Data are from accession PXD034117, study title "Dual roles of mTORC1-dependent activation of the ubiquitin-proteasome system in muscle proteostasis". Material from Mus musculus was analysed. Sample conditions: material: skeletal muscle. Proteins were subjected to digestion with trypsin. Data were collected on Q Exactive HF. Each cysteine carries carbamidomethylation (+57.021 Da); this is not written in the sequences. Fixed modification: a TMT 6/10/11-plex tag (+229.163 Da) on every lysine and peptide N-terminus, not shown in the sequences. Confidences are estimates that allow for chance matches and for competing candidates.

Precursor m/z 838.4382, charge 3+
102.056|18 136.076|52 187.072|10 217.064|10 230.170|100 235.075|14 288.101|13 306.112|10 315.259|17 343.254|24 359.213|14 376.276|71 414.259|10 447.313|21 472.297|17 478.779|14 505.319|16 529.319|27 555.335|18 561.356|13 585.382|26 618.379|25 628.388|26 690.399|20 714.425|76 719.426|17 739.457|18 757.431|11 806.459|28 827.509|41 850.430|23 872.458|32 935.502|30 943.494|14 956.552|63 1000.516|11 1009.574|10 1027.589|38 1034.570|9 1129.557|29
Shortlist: {"ELLELEAM(+15.99)SM(+15.99)AVESTGNAK": 0.99}
Modifications: oxidation on M8 and oxidation on M10
Elemental formula: C100[13C]8H183N23[15N]2O38S2
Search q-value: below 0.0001
Protein match: Major vault protein (Mvp, Q9EQK5)
Residues: 705-723
Taxon: Mus musculus
Order not shown by the fragments: M8-A11
Peaks accounted for: y1 376.28, y2 447.31, y3 561.36, y4 618.38, y5 719.43, y6 806.46, y7 935.50, y8 1034.57, b1 359.21, b2 472.30, b3 585.38, b4 714.43, b5 827.51, b6 956.55, b7 1027.59, b7-18 1009.57, M(+15.99)S-18 internal 217.06, M(+15.99)S internal 235.08, AM(+15.99)S-18 internal 288.10, AM(+15.99)S internal 306.11, immonium E 102.06, tag ion 230.17
Further peaks fit a co-eluting peptide: DLAVEDAGEYLCVCGQEK [z=3] - y2 505.32, b3 529.32, b4 628.39, y4 690.40, b5 757.43, y5 850.43, b6 872.46, b7 943.49, b8 1000.52, b9 1129.56